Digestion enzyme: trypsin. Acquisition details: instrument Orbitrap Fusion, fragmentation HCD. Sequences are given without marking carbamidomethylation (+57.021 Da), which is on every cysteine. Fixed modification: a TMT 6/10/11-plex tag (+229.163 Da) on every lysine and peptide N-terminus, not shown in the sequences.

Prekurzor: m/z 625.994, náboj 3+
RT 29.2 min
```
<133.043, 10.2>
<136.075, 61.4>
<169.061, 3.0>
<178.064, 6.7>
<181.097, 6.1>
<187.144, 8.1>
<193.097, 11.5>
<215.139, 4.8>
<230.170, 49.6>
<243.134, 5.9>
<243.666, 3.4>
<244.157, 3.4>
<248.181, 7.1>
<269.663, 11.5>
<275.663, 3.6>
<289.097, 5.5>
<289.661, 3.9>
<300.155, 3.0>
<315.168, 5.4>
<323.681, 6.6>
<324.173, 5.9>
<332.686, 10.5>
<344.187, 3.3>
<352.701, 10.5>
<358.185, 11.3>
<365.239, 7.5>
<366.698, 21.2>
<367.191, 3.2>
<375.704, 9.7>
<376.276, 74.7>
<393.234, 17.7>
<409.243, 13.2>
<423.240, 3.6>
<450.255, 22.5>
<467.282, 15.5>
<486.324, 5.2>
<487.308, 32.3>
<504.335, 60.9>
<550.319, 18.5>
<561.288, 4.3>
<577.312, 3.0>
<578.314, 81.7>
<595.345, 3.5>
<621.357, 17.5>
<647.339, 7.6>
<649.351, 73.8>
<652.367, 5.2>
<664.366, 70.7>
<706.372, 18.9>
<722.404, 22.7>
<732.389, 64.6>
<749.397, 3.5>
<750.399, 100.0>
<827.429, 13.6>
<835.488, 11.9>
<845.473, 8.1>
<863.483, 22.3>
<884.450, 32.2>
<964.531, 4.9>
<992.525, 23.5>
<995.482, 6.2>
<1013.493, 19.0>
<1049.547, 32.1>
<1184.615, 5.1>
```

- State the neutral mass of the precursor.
  1874.960 Da, calculated as (m/z − 1.00728) × 3.

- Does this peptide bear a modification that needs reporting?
  No, there is none to report.

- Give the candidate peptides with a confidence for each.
  YGQATIEGYCQK (99%)

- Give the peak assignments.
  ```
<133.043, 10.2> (imm. C(cam))
<136.075, 61.4> (imm. Y)
<169.061, 3.0> (?)
<178.064, 6.7> (?)
<181.097, 6.1> (?)
<187.144, 8.1> (internal-TI-CO)
<193.097, 11.5> (?)
<215.139, 4.8> (internal-TI)
<230.170, 49.6> (whole tag)
<243.134, 5.9> (internal-IE)
<243.666, 3.4> (?)
<244.157, 3.4> (y2-NH3(2+))
<248.181, 7.1> (?)
<269.663, 11.5> (?)
<275.663, 3.6> (?)
<289.097, 5.5> (internal-CQ)
<289.661, 3.9> (?)
<300.155, 3.0> (internal-IEG)
<315.168, 5.4> (?)
<323.681, 6.6> (?)
<324.173, 5.9> (y3-NH3(2+))
<332.686, 10.5> (y3(2+))
<344.187, 3.3> (?)
<352.701, 10.5> (?)
<358.185, 11.3> (?)
<365.239, 7.5> (a1)
<366.698, 21.2> (?)
<367.191, 3.2> (?)
<375.704, 9.7> (?)
<376.276, 74.7> (y1)
<393.234, 17.7> (b1)
<409.243, 13.2> (?)
<423.240, 3.6> (?)
<450.255, 22.5> (b2)
<467.282, 15.5> (?)
<486.324, 5.2> (y2-H2O)
<487.308, 32.3> (y2-NH3)
<504.335, 60.9> (y2)
<550.319, 18.5> (a3)
<561.288, 4.3> (b3-NH3)
<577.312, 3.0> (?)
<578.314, 81.7> (b3)
<595.345, 3.5> (?)
<621.357, 17.5> (a4)
<647.339, 7.6> (y3-NH3)
<649.351, 73.8> (b4)
<652.367, 5.2> (?)
<664.366, 70.7> (y3)
<706.372, 18.9> (?)
<722.404, 22.7> (a5)
<732.389, 64.6> (b5-H2O)
<749.397, 3.5> (?)
<750.399, 100.0> (b5)
<827.429, 13.6> (y4)
<835.488, 11.9> (a6)
<845.473, 8.1> (b6-H2O)
<863.483, 22.3> (b6)
<884.450, 32.2> (y5)
<964.531, 4.9> (a7)
<992.525, 23.5> (b7)
<995.482, 6.2> (y6-H2O)
<1013.493, 19.0> (y6)
<1049.547, 32.1> (b8)
<1184.615, 5.1> (?)
```

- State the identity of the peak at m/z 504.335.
  m/z 504.335 is identified as y2, representing the last 2 residues (QK), charge 1+.

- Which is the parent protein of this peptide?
  Phosphoacetylglucosamine mutase (Pgm3, A6I1U8), residues 175 to 186.

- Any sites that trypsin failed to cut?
  No, none.